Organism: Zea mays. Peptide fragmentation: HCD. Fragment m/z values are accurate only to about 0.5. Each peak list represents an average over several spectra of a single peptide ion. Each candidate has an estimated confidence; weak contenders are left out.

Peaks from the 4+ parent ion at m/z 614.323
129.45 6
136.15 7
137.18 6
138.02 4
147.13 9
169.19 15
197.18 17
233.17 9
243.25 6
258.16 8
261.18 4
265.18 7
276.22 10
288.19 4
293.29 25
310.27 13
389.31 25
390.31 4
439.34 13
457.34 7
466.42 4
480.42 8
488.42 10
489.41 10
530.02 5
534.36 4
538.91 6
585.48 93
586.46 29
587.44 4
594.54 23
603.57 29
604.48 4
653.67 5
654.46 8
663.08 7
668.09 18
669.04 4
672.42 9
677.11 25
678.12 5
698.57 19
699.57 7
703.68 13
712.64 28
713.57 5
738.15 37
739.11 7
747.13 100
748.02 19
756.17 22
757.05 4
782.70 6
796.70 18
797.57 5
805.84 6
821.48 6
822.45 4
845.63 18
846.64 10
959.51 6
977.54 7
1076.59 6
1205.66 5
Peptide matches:
1) EYIEHPAHVEFASVFLPVLEK	0.99
Formula: C117H172N26O32
Calculated monoisotopic mass: 2453.2631 Da
Stretches of unproven order: E1-H5, P6-H8
Fragment ions:
147.13 → y1
276.22 → y2
389.31 → y3
488.42 → y4
585.48 → y5
698.57 → y6
845.63 → y7
672.42 → b5
977.54 → b8
1076.59 → b9
538.91 → b9 2+
1205.66 → b10
603.57 → b10 2+
677.11 → b11 2+
712.64 → b12 2+
756.17 → b13 2+
258.16 → y2-H2O
654.46 → b5-H2O
959.51 → b8-H2O
594.54 → b10-H2O 2+
668.09 → b11-H2O 2+
703.68 → b12-H2O 2+
747.13 → b13-H2O 2+
796.70 → b14-H2O 2+
265.18 → a2
293.29 → b2 or y5 2+
136.15 → Y immonium
390.31 → y3 M+1
586.46 → y5 M+1
699.57 → y6 M+1
846.64 → y7 M+1